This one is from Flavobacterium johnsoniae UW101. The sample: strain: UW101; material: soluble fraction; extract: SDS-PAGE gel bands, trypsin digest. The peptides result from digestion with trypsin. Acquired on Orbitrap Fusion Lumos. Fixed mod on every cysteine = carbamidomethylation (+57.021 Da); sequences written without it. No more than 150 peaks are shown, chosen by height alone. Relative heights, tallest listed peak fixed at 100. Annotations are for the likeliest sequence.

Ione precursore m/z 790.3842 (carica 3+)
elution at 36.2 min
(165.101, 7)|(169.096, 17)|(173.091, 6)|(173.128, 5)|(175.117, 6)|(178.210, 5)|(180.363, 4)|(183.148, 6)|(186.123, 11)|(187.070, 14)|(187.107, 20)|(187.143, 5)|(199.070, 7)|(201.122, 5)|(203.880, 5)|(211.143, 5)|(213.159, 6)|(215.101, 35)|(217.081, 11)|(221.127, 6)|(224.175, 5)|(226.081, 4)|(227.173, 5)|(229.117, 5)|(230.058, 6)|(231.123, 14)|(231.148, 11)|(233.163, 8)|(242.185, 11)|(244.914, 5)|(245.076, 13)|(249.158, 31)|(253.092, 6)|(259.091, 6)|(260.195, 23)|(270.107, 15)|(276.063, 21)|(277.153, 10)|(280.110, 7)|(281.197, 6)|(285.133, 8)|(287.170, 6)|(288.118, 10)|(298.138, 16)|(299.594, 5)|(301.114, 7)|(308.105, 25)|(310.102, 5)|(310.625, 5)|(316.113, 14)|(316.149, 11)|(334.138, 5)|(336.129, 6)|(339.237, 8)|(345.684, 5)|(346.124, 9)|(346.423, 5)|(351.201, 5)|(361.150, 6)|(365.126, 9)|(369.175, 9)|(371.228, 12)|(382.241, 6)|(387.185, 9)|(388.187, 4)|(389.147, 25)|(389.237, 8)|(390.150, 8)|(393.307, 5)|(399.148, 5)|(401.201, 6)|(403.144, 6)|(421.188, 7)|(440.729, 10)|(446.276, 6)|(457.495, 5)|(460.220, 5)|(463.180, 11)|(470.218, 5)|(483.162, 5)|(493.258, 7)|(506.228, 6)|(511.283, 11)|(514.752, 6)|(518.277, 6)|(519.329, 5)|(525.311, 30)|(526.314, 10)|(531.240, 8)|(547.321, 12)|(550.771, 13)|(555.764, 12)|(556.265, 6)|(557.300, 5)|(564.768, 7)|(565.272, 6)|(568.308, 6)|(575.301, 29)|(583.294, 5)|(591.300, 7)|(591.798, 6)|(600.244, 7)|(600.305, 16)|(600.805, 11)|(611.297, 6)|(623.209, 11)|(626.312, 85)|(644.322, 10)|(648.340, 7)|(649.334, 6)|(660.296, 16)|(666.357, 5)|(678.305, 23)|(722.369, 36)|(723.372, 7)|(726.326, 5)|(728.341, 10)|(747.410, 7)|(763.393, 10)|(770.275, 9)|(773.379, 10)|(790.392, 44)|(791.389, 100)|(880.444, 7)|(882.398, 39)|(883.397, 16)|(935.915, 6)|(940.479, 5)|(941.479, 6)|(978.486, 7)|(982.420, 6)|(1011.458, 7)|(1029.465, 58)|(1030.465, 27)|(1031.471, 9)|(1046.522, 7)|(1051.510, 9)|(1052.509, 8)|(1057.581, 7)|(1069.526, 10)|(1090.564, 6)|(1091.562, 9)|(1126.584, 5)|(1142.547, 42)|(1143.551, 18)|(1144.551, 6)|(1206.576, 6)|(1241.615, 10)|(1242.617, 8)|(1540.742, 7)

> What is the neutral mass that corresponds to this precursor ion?
Result 2368.131 Da; calc: (m/z − 1.00728) × 3.

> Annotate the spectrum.
260.195 → y2 +LK
389.237 → y3 +E
518.277 → y4 +E
575.301 → y5 +G
722.369 → y6 +F
882.398 → y7 +C
1029.465 → y8 +F
1142.547 → y9 +I
1241.615 → y10 +V
215.101 → b2 +VD
316.149 → b3 +T
387.185 → b4 +A
880.444 → b8
440.729 → b8^2
564.768 → b10^2 +M(+15.99)T
242.185 → y2-H2O
371.228 → y3-H2O
1011.458 → y8-H2O
506.228 → y8-H2O^2
298.138 → b3-H2O
369.175 → b4-H2O
747.410 → b7-H2O
555.764 → b10-H2O^2
187.107 → a2
270.107 → internal-DTA-H2O
288.118 → internal-DTA
316.113 → internal-GEE
334.138 → internal-FGE
365.126 → internal-CFG
401.201 → internal-DTAL
421.188 → internal-IFC
463.180 → internal-DM(+15.99)TV
388.187 → b4 iso1
556.265 → b10-H2O^2 iso1
565.272 → b10^2 iso1
723.372 → y6 iso1
883.397 → y7 iso1
1030.465 → y8 iso1
1031.471 → y8 iso2
1143.551 → y9 iso1
1144.551 → y9 iso2
1242.617 → y10 iso1

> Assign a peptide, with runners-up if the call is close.
VDTALKHDM(+15.99)TVIFCFGEELK - very strong, 99%

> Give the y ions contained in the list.
y2, y3, y4, y5, y6, y7, y8, y9 and y10.

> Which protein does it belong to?
Triosephosphate isomerase (tpiA, A5FE44), residues 113 to 132.

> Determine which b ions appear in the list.
b2, b3, b4, b8 and b10.

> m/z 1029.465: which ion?
m/z 1029.465 is assigned as y8, that is, the last 8 residues (FCFGEELK), charge 1+.